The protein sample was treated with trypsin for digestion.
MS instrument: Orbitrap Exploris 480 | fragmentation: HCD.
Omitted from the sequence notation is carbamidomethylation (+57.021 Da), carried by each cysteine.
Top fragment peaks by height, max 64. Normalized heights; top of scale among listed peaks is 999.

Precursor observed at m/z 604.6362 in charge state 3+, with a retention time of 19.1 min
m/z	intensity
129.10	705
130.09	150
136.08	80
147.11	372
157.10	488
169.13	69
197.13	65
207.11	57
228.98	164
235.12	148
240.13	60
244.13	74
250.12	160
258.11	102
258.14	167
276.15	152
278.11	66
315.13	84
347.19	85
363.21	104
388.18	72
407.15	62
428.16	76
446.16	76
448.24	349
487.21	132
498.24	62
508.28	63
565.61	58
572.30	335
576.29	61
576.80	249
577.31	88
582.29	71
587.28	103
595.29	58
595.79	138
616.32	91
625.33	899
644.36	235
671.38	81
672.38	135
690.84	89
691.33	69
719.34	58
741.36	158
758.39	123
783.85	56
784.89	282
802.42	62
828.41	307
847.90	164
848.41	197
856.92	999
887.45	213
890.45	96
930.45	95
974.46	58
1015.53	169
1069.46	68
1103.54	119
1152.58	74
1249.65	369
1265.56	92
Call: VGSSTMPHKENPVTAEK
Confidence: 99%
Modified residues: none | Chemical formula: C76H126N22O27S | Theoretical neutral mass: 1810.8883 Da | Mass error: -0.9 ppm | Bond coverage: 14 of 16
Assignments:
ion	m/z
y(1)	147.11
y(2)	276.15
y(3)	347.19
y(4)	448.24
y(6)	644.36
y(8)	887.45
y(9)	1015.53
y(9) 2+	508.28
y(10)	1152.58
y(10) 2+	576.80
y(11)	1249.65
y(11) 2+	625.33
y(12) 2+	690.84
y(13) 2+	741.36
y(14) 2+	784.89
y(15) 2+	828.41
y(16) 2+	856.92
b(2)	157.10
b(3)	244.13
y(1)-NH3	130.09
y(2)-H2O	258.14
y(11)-H2O 2+	616.32
y(16)-H2O 2+	847.90
y(16)-NH3 2+	848.41
a(2)	129.10
internal PV-CO	169.13
internal PV	197.13
internal PH	235.12
internal PHK	363.21